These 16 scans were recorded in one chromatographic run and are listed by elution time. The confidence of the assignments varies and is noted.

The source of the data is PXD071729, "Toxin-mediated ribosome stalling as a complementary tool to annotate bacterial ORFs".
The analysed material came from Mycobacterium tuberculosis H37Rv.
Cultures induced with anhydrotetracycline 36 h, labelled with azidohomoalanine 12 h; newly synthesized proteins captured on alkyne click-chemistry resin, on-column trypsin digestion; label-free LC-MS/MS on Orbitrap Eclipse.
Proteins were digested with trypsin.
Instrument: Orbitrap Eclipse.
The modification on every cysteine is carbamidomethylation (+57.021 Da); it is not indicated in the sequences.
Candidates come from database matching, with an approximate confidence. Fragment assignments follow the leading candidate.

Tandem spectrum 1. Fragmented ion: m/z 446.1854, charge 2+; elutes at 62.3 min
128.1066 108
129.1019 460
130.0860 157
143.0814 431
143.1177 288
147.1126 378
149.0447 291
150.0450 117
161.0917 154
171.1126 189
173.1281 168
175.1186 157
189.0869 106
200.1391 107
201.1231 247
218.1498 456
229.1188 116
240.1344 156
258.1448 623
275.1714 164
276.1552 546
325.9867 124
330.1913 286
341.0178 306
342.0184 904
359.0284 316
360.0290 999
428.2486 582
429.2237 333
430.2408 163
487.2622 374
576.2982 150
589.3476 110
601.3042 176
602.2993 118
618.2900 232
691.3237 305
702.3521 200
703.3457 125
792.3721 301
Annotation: y1 +R = 175.1186, a2 = 189.0869
Peptide: ESGPDCAR (confidence 60%)

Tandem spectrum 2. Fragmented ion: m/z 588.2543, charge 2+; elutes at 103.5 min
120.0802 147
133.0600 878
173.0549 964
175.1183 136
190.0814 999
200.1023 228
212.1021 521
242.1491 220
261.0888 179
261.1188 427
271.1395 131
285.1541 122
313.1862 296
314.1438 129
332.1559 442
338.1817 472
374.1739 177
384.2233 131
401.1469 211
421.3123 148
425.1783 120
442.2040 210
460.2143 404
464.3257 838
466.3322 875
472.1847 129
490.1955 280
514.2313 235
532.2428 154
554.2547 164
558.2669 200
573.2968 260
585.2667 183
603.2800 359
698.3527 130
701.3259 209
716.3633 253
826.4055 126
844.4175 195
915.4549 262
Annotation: y1 +R = 175.1183, y2 +Y = 338.1817, y4 +TD = 554.2547, y5 +F = 701.3259, a3 = 332.1559, imm(F) = 120.0802
Peptide: (pyro)-QFTDFTDYR (confidence 90%)
Chemical formula: C54H70N12O18; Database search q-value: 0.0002
Likely co-fragmented peptide: ASAMELLQAAGN (2+, m/z 588.29): y1 = 133.0600, y2 = 190.0814, y3 = 261.1188, y5 = 460.2143, b5 = 490.1955, y6 = 573.2968, b6 = 603.2800, b7 = 716.3633, b8 = 844.4175, b9 = 915.4549

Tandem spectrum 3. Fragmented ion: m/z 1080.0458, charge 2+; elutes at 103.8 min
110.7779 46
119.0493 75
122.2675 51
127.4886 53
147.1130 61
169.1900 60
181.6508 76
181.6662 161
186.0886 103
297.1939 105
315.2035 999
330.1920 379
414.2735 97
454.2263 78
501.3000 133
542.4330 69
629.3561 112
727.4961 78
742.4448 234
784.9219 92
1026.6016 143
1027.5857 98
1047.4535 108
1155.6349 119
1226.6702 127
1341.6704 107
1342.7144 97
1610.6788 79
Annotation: y1 +K = 147.1130, y3 +PA = 315.2035, y4 +V = 414.2735, y5 +S = 501.3000, y6 +Q = 629.3561, y7 +L = 742.4448, y10 +GQV = 1026.6016, y11 +E = 1155.6349, y12 +A = 1226.6702, y3-H2O = 297.1939, GQ internal = 186.0886
Peptide: LGQTTSTEDAEGQVLQSVPAK (confidence 90%)
Chemical formula: C90H151N25O36; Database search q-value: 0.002

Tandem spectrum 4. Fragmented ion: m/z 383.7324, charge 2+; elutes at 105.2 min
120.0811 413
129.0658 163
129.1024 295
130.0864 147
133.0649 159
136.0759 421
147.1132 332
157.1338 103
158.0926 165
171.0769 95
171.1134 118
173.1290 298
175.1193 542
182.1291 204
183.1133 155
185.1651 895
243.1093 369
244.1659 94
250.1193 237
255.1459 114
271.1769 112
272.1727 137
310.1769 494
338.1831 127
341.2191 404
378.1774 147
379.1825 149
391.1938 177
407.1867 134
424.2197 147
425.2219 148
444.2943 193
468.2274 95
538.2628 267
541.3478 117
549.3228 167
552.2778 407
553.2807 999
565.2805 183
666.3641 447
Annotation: y1 +R = 175.1193, y5 = 541.3478, y5^2 = 271.1769, y1-NH3 = 158.0926, a3 = 255.1459
Peptide: QPGVPLR (confidence 80%)

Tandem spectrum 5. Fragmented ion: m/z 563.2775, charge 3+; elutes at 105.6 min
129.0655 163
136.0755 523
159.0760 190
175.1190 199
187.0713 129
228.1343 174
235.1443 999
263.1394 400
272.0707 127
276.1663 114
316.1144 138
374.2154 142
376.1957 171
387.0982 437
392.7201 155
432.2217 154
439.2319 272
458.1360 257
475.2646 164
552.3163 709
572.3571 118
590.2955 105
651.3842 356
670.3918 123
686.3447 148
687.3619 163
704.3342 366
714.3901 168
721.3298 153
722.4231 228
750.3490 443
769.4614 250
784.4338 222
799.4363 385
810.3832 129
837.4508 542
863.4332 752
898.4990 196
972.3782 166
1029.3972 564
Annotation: y1 +R = 175.1190, y4 +SGG = 376.1957, y5 +V = 475.2646, y6 +D = 590.2955, y7 +N = 704.3342
Peptide: AALQNGAQMVNDVSGGR (confidence 90%)
Chemical formula: C67H114N24O25S; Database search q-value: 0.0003
Likely co-fragmented peptide: ECDAVLYTR (2+, m/z 563.76): y2 = 276.1663, y3 = 439.2319, y4 = 552.3163, y5 = 651.3842, y6 = 722.4231, y7 = 837.4508

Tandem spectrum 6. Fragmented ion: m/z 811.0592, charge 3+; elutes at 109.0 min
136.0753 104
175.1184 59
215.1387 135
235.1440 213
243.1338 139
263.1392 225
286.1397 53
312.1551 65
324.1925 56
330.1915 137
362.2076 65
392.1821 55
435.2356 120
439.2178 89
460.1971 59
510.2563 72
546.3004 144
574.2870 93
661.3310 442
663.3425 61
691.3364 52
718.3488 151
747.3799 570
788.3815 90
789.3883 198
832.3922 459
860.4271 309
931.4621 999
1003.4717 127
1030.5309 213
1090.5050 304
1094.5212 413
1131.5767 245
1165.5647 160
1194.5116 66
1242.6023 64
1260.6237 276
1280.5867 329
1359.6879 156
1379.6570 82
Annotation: y6 = 788.3815, y9 +GSA = 1003.4717, y10 +S = 1090.5050, b12 = 1242.6023, imm(Y) = 136.0753
Peptide: INQETVSLDANGVSGSASYYEVK (confidence 60%)
Likely co-fragmented peptide: VYVETVAAQPEPYR (2+, m/z 811.42): y1 = 175.1184, b2 = 263.1392, b3 = 362.2076, y3 = 435.2356, y5 = 661.3310, y6 = 789.3883, y7 = 860.4271, y8 = 931.4621, y9 = 1030.5309, y10 = 1131.5767, y11 = 1260.6237, y12 = 1359.6879

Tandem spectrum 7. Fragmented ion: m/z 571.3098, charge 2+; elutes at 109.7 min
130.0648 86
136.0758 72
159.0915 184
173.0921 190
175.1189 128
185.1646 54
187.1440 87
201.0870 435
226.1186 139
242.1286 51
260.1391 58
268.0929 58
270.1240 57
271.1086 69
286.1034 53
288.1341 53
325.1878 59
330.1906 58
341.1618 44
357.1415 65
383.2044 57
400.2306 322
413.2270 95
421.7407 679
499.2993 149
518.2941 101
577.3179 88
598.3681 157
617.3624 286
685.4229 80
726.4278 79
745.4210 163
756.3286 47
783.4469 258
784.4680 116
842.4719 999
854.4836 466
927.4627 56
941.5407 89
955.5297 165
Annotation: y1 +R = 175.1189, y3 +PQ = 400.2306, y4 +V = 499.2993, y5 +V = 598.3681, y6 +Q = 726.4278, y7 +G = 783.4469, y8 +A = 854.4836, y9 +T = 955.5297, b2 +WT = 288.1341, y3-NH3 = 383.2044, b2-H2O = 270.1240, b3-H2O = 341.1618, a2 = 260.1391, VPQ internal = 325.1878, imm(W) = 159.0915
Peptide: WTAGQVVPQR (confidence 99%)
Chemical formula: C51H80N16O14; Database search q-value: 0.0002

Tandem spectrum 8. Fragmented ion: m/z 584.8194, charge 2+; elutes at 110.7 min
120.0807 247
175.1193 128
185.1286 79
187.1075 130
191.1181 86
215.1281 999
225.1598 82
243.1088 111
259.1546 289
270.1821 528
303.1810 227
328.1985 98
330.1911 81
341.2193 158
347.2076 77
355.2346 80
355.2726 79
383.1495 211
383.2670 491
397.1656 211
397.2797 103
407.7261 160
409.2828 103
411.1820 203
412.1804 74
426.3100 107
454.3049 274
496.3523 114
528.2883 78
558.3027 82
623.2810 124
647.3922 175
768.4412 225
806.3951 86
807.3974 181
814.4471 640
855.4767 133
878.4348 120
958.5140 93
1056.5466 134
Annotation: y1 +R = 175.1193, y3 +AG = 303.1810, y6 +SAP = 558.3027, y8 +PL = 768.4412, y9 +S = 855.4767, a2 = 187.1075
Peptide: DVVSPLSAPAGR (confidence 90%)
Chemical formula: C50H85N15O17; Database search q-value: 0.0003

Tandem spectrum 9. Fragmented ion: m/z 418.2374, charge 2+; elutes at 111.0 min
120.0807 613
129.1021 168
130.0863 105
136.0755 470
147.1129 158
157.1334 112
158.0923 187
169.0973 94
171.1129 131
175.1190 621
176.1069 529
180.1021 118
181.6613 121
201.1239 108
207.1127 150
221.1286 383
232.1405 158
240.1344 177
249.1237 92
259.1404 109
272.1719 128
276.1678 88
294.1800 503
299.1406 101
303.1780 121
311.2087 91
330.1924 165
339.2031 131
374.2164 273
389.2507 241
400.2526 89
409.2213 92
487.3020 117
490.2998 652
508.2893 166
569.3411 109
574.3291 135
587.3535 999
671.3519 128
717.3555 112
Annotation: y1 +R = 175.1190, y2 +T = 276.1678, y3 +I = 389.2507, y4 +T = 490.2998, y5 +P = 587.3535, y5^2 = 294.1800, b2 +FT = 249.1237, y1-NH3 = 158.0923, y2-NH3 = 259.1404, y5-H2O = 569.3411, a2 = 221.1286, imm(F) = 120.0807
Peptide: FTPTITR (confidence 99%)
Chemical formula: C38H62N10O11; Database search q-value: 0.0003

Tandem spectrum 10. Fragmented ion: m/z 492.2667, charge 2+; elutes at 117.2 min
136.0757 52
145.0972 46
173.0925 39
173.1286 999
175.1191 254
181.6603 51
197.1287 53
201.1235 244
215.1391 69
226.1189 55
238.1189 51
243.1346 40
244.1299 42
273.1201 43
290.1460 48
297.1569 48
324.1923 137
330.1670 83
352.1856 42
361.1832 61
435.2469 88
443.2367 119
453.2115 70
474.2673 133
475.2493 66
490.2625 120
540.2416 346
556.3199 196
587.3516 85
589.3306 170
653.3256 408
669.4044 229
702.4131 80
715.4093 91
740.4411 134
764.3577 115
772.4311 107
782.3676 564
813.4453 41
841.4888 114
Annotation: y1 +R = 175.1191, y3 +GE = 361.1832, y4 +L = 474.2673, y5 +L = 587.3516, y6 +Q = 715.4093, y7 +G = 772.4311, y8^2 +P = 435.2469
Peptide: NPGQLLGER (confidence 90%)
Chemical formula: C41H70N14O14; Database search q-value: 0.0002
Likely co-fragmented peptide: SLELSYDR (2+, m/z 491.75): b2 = 201.1235, y2 = 290.1460, b3 = 330.1670, y3 = 453.2115, y4 = 540.2416, y5 = 653.3256, y6 = 782.3676

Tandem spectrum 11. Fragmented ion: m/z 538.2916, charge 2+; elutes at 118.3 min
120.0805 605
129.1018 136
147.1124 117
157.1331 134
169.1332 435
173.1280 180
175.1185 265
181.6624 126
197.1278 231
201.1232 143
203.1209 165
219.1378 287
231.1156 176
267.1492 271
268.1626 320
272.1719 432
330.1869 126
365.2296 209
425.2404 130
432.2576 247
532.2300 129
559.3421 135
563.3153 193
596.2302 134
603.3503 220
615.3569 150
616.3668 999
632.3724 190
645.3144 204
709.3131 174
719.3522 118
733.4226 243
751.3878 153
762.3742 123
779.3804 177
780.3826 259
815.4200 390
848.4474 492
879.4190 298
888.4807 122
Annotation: y1 +R = 175.1185, y5 = 563.3153, y7 +GL = 733.4226, y8 +D = 848.4474, y6-NH3^2 = 330.1869
Peptide: GAVDGLTSLSR (confidence 90%)
Chemical formula: C44H78N14O17; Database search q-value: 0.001

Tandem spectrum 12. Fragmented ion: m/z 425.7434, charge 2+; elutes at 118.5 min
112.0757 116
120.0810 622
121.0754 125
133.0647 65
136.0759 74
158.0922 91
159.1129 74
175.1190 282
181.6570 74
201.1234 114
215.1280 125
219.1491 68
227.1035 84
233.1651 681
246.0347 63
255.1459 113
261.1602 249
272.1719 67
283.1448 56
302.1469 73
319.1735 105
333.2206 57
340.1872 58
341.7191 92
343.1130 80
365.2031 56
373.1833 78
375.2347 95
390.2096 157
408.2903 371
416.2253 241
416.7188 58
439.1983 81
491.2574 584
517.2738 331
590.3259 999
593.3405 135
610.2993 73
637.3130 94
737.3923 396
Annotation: y1 +R = 175.1190, y3 +GS = 319.1735, y4 +A = 390.2096, y5 +T = 491.2574, y6 +V = 590.3259, y7 +F = 737.3923, b2 +IF = 261.1602, y1-NH3 = 158.0922, y3-NH3 = 302.1469, y4-NH3 = 373.1833, a2 = 233.1651, VT internal = 201.1234, imm(F) = 120.0810
Peptide: IFVTAGSR (confidence 99%)
Chemical formula: C38H63N11O11; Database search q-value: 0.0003

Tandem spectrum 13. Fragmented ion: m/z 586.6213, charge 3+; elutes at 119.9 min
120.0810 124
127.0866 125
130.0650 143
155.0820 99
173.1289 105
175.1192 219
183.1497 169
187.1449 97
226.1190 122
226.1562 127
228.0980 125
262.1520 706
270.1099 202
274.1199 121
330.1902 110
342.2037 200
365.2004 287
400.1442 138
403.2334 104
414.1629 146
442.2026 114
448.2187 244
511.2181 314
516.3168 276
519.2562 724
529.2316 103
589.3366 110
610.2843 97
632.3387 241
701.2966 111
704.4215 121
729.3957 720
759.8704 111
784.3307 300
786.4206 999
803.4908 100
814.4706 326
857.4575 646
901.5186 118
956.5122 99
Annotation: y1 +R = 175.1192, y2 +S = 262.1520, y4 +AD = 448.2187, y5 +A = 519.2562, y6 +L = 632.3387, y7 +P = 729.3957, y7^2 = 365.2004, y8 +G = 786.4206, y9 +A = 857.4575, y10 +V = 956.5122, b2 +WS = 274.1199, b7 = 701.2966, b8-H2O = 784.3307, PG-CO internal = 127.0866, PG internal = 155.0820, AGP internal = 226.1190, PGD internal = 270.1099, PGDSAT internal = 529.2316
Peptide: WSPGDSATVAGPLAADSR (confidence 99%)
Chemical formula: C75H116N22O27; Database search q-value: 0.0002

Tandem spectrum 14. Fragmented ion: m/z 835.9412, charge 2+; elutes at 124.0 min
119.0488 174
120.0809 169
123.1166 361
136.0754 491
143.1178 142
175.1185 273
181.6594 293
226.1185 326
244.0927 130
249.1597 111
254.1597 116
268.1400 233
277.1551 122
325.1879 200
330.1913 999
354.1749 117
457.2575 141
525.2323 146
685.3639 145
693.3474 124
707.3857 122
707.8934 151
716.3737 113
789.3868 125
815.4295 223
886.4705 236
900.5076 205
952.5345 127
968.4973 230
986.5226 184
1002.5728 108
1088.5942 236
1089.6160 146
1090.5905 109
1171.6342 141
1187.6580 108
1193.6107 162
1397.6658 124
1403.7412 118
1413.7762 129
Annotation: y1 +R = 175.1185, y7 = 685.3639, y9 +PW = 968.4973, y11 +PQ = 1193.6107, y13 +PI = 1403.7412, b2 +(pyro)-QR = 268.1400, b8 = 986.5226
Peptide: (pyro)-QRPIPQPWPSPASAR (confidence 90%)
Chemical formula: C76H115N23O20; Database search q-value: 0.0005

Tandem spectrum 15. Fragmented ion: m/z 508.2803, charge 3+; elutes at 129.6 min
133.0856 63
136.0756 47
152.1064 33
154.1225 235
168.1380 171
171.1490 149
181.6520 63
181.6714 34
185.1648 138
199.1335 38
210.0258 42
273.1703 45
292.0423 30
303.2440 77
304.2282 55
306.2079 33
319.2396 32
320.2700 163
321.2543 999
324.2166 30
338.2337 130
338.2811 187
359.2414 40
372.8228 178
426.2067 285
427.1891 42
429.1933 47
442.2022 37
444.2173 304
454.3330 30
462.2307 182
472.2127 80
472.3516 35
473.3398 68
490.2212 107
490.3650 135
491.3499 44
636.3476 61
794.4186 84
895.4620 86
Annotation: y3 +IAR = 359.2414, y5 +NY = 636.3476, y7 +SA = 794.4186, y8 +T = 895.4620, imm(Y) = 136.0756
Peptide: AASLTAITSANYIAR (confidence 90%)
Chemical formula: C66H111N19O22; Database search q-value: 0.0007

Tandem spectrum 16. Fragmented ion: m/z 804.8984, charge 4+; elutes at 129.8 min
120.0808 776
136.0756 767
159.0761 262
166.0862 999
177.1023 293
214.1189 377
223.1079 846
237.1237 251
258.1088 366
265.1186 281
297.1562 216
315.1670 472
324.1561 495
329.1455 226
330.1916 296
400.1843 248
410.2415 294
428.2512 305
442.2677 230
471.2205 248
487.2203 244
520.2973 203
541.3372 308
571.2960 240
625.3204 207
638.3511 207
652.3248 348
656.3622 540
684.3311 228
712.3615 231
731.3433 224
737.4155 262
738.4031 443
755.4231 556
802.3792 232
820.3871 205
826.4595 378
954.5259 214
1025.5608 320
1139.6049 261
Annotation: y1 +F = 166.0862, y2 +G = 223.1079, y3 +T = 324.1561, y4 +Y = 487.2203, b2 +VN = 214.1189, b3 +T = 315.1670, b4 +L = 428.2512, b5 +L = 541.3372, b6 +D = 656.3622, b7 +V = 755.4231, b8 +A = 826.4595, b9 +Q = 954.5259, b10 +A = 1025.5608, b11 +N = 1139.6049, b3-H2O = 297.1562, b4-H2O = 410.2415, b6-H2O = 638.3511, b7-H2O = 737.4155, b7-NH3 = 738.4031, GT internal = 159.0761, TY-CO internal = 237.1237, GEA internal = 258.1088, TY internal = 265.1186, GEAA internal = 329.1455, NTLL internal = 442.2677, imm(F) = 120.0808, imm(Y) = 136.0756
Peptide: VNTLLDVAQANLGEAAGTYVAADAAAASTYTGF (confidence 90%)
Chemical formula: C141H218N36O50; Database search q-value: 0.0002